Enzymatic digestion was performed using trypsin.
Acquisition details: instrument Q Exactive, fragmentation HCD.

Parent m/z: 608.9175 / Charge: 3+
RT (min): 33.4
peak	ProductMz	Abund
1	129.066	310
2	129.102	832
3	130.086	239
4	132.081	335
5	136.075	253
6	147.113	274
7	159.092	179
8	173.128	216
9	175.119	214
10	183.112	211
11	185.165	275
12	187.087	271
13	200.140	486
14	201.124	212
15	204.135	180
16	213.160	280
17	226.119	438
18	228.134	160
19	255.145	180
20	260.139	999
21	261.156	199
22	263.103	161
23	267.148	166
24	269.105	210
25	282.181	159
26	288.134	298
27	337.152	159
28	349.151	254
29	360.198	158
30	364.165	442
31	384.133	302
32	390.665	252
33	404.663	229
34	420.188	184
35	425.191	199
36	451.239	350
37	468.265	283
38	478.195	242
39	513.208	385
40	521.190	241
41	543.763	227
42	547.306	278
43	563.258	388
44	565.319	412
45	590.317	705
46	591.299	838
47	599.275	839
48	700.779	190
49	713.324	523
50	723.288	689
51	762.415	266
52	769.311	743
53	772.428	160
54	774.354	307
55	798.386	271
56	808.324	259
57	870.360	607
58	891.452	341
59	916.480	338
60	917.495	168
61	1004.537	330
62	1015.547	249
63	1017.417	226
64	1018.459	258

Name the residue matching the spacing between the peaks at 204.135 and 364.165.
The gap is 160.030, which matches cysteine (C) with carbamidomethylation, residue mass 160.031.

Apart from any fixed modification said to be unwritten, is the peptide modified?
Yes, the peptide carries carbamidomethylation on C9 and carbamidomethylation on C12.

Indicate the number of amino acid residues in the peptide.
Residues: 14.

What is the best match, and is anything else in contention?
TWHMDHFFC(+57.02)AQC(+57.02)GK, almost certain

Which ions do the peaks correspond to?
147.113 -> y1+, 204.135 -> y2+, 364.165 -> y3+, 563.258 -> y5+, 723.288 -> y6+, 870.360 -> y7+, 1017.417 -> y8+, 700.779 -> y11++, 769.311 -> y12++, 513.208 -> y12+++, 288.134 -> b2+, 425.191 -> b3+, 808.324 -> b6+, 404.663 -> b6++, 478.195 -> b7++, 129.102 -> y1-H2O+, 130.086 -> y1-NH3+, 260.139 -> a2+, 384.133 -> int HMD, 521.190 -> int HMDH, 159.092 -> W immonium